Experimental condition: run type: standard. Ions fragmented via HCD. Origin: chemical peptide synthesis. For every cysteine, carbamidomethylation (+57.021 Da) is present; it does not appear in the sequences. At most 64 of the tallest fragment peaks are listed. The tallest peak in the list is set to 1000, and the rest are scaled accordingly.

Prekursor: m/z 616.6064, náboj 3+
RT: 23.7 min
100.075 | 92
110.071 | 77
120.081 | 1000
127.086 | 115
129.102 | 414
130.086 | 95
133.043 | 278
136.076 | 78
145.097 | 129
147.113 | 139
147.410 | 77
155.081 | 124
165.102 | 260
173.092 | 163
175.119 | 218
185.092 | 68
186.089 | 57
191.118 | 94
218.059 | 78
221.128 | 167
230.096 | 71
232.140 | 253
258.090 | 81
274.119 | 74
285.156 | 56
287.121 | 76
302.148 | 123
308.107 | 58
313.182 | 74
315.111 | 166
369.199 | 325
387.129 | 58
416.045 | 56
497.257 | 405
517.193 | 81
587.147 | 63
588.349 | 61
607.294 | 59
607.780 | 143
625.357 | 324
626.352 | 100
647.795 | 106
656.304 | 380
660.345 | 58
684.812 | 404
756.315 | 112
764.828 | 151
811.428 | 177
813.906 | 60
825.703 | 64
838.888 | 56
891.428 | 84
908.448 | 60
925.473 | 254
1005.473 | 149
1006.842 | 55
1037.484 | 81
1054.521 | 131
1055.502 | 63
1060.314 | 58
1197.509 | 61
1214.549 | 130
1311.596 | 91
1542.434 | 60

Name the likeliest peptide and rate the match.
ATFCGPCENWKQHGR
Certainty: almost certain

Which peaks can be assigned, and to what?
110.071 = immonium H | 120.081 = immonium F | 133.043 = immonium C(cam) | 145.097 = a(2) | 155.081 = b(2)-H2O | 173.092 = b(2) | 175.119 = y(1) | 218.059 = internal-CG | 230.096 = internal-PC-CO | 232.140 = y(2) | 258.090 = internal-PC | 302.148 = b(3)-H2O | 308.107 = internal-FC | 313.182 = y(5)^2 | 315.111 = internal-CGP | 369.199 = y(3) | 497.257 = y(4) | 607.780 = y(9)^2 | 625.357 = y(5) | 647.795 = y(10)-NH3^2 | 656.304 = y(10)^2 | 684.812 = y(11)^2 | 756.315 = y(12)-NH3^2 | 764.828 = y(12)^2 | 811.428 = y(6) | 908.448 = y(7)-NH3 | 925.473 = y(7) | 1037.484 = y(8)-NH3 | 1054.521 = y(8) | 1197.509 = y(9)-NH3 | 1214.549 = y(9) | 1311.596 = y(10)

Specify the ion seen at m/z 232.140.
The peak at m/z 232.140 belongs to y(2), i.e. the last 2 residues (GR), charge 1+.